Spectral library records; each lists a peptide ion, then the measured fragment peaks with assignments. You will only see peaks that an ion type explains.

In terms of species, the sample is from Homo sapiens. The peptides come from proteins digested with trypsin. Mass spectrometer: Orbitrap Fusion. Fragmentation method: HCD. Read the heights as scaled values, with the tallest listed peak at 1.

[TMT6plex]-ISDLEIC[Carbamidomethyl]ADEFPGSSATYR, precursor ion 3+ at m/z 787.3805
120.081 = 0.162 imm. F
133.043 = 0.147 imm. C(cam)
158.092 = 0.121 y1-NH3+
175.119 = 1.000 y1+
230.170 = 0.613 tag ion
343.254 = 0.054 b1+
347.103 = 0.159 int. C[Carbamidomethyl]AD
402.290 = 0.063 a2+
419.704 = 0.058 y8++
430.291 = 0.129 b2+
545.312 = 0.998 b3+
658.396 = 0.173 b4+
684.330 = 0.047 y6+
741.355 = 0.110 y7+
838.400 = 0.388 y8+
900.527 = 0.212 b6+
985.476 = 0.107 y9+
1114.506 = 0.052 y10+
1246.627 = 0.057 b9+
Estimated probability: 0.99

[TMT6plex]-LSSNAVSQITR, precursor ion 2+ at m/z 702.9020
158.092 = 0.089 y1-NH3+
175.118 = 0.365 y1+
216.097 = 0.066 int. SQ
230.170 = 1.000 tag ion
259.139 = 0.086 y2-NH3+
276.166 = 0.054 y2+
315.259 = 0.229 a1+
343.205 = 0.042 y6-H2O++
343.253 = 0.310 b1+
360.150 = 0.059 int. SSNA
430.286 = 0.124 b2+
444.750 = 0.034 y8++
489.320 = 0.044 a3+
517.317 = 0.145 b3+
586.328 = 0.035 y5-H2O+
603.363 = 0.118 a4+
604.341 = 0.069 y5+
631.360 = 0.502 b4+
693.895 = 0.091 precursor-H2O++
694.392 = 0.099 precursor-NH3++
773.471 = 0.031 a6+
774.453 = 0.037 y7+
801.470 = 0.174 b6+
870.482 = 0.047 b7-H2O+
871.468 = 0.040 b7-NH3+
888.493 = 0.185 b7+
975.522 = 0.102 y9+
1016.549 = 0.108 b8+
1045.536 = 0.041 y10-NH3+
1062.554 = 0.284 y10+
1129.651 = 0.035 b9+
Estimated probability: 0.99

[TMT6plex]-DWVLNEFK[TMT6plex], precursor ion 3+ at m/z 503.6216
120.080 = 0.301 imm. F
216.098 = 0.065 int. NE-CO
226.082 = 0.081 int. NE-H2O
228.134 = 0.071 int. LN
230.169 = 0.302 tag ion
244.091 = 0.056 int. NE
345.196 = 0.507 b1+
376.274 = 1.000 y1+
523.342 = 0.489 y2+
531.275 = 0.885 b2+
602.349 = 0.229 a3+
630.343 = 0.754 b3+
634.376 = 0.058 y3-H2O+
652.383 = 0.180 y3+
743.431 = 0.198 b4+
749.400 = 0.066 y4-NH3+
766.434 = 0.196 y4+
857.473 = 0.103 b5+
Estimated probability: 0.99

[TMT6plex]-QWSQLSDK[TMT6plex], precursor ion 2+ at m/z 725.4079
159.091 = 0.046 imm. W
230.169 = 1.000 tag ion
330.232 = 0.227 a1+
358.227 = 0.498 b1+
376.274 = 0.502 y1+
491.299 = 0.074 y2+
516.314 = 0.062 a2+
544.301 = 0.139 b2+
578.333 = 0.199 y3+
631.338 = 0.117 b3+
691.416 = 0.133 y4+
716.402 = 0.038 precursor-H2O++
716.898 = 0.069 precursor-NH3++
731.403 = 0.061 a4+
741.387 = 0.027 b4-H2O+
742.375 = 0.020 b4-NH3+
759.397 = 0.198 b4+
802.447 = 0.041 y5-NH3+
819.471 = 0.056 y5+
844.483 = 0.028 a5+
872.479 = 0.129 b5+
888.492 = 0.024 y6-H2O+
889.470 = 0.024 y6-NH3+
906.504 = 0.215 y6+
959.510 = 0.050 b6+
1074.541 = 0.175 b7+
1092.578 = 0.231 y7+
Estimated probability: 0.99